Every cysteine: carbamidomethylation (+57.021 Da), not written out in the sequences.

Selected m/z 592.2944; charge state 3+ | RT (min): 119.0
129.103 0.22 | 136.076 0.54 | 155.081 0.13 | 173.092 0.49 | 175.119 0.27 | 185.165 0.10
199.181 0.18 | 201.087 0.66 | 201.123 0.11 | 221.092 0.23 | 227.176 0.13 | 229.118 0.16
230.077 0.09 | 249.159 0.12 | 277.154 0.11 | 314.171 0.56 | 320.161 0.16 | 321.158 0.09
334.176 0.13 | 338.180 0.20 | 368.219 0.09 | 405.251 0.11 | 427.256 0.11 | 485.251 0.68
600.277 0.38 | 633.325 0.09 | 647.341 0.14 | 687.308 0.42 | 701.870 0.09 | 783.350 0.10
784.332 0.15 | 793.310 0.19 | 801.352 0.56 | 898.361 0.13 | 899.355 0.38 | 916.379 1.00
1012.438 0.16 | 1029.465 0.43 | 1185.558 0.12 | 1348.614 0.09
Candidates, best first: {"AELLYGVIDNSDFYR": 0.99}
Calculated mass: 1773.8574 Da
Precursor error: +2.3 ppm
Share of listed intensity explained: 89%
Backbone bonds with an ion: 13 of 14
Stretches of unproven order: A1-E2
Assigned peaks:
129.103 0.22 (?) | 136.076 0.54 (imm(Y)) | 155.081 0.13 (?) | 173.092 0.49 (a2) | 175.119 0.27 (y1) | 185.165 0.10 (?)
199.181 0.18 (LL-CO internal) | 201.087 0.66 (b2) | 201.123 0.11 (ID-CO internal) | 221.092 0.23 (YG internal) | 227.176 0.13 (LL internal) | 229.118 0.16 (ID internal)
230.077 0.09 (DN internal) | 249.159 0.12 (LY-CO internal) | 277.154 0.11 (LY internal) | 314.171 0.56 (b3) | 320.161 0.16 (YGV internal) | 321.158 0.09 (y2-NH3)
334.176 0.13 (LYG internal) | 338.180 0.20 (y2) | 368.219 0.09 (?) | 405.251 0.11 (?) | 427.256 0.11 (b4) | 485.251 0.68 (y3)
600.277 0.38 (y4) | 633.325 0.09 (?) | 647.341 0.14 (b6) | 687.308 0.42 (y5) | 701.870 0.09 (?) | 783.350 0.10 (?)
784.332 0.15 (y6-NH3) | 793.310 0.19 (?) | 801.352 0.56 (y6) | 898.361 0.13 (y7-H2O) | 899.355 0.38 (y7-NH3) | 916.379 1.00 (y7)
1012.438 0.16 (y8-NH3) | 1029.465 0.43 (y8) | 1185.558 0.12 (y10) | 1348.614 0.09 (y11)

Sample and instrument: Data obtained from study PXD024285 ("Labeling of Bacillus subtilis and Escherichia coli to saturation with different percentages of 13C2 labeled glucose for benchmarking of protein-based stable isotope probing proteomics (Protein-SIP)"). The study covers Escherichia coli and Bacillus subtilis subsp. subtilis 6051-HGW. Recorded for this sample: strain: K12; material: cells; medium: M9 minimal medium with glucose; treatment: glucose-2-13C labeling; dose: 0% 13C2 glucose (natural abundance). Protease used: trypsin. Acquisition: HCD on Q Exactive Plus.